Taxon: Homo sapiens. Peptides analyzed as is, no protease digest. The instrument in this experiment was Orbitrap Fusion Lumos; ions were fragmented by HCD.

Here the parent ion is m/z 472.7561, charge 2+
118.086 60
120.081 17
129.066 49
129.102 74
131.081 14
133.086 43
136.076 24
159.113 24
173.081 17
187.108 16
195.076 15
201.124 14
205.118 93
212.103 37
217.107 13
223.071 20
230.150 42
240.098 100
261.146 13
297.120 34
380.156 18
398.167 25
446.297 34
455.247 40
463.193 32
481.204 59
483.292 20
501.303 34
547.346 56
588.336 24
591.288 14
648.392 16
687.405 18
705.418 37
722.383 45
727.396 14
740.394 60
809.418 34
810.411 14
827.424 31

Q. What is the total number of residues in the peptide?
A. 9 amino acid residues.

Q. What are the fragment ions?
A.
mz,ion
118.086,y1 +V
205.118,y2 +S
446.297,y4 +KL
547.346,y5 +T
648.392,y6 +T
705.418,y7 +G
240.098,b2 +[-17.0265]-QQ
297.120,b3 +G
398.167,b4 +T
740.394,b7 +TKL
827.424,b8 +S
187.108,y2-H2O
687.405,y7-H2O
223.071,b2-NH3
380.156,b4-H2O
481.204,b5-H2O
722.383,b7-H2O
809.418,b8-H2O
212.103,a2
201.124,int LS
230.150,int TK

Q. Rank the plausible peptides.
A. [-17.0265]-QQGTTKLSV (firm, 99%)

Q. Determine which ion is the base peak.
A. The signal at m/z 240.098 is annotated b2: the first 2 residues (QQ), charge 1+.

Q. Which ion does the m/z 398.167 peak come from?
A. You are looking at b4 at m/z 398.167, which corresponds to the first 4 residues (QQGT), charge 1+.

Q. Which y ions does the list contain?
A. y1, y2, y4, y5, y6 and y7.

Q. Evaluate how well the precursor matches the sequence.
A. The calculated m/z equals 472.7560; accordingly, the error equals +0.2 ppm.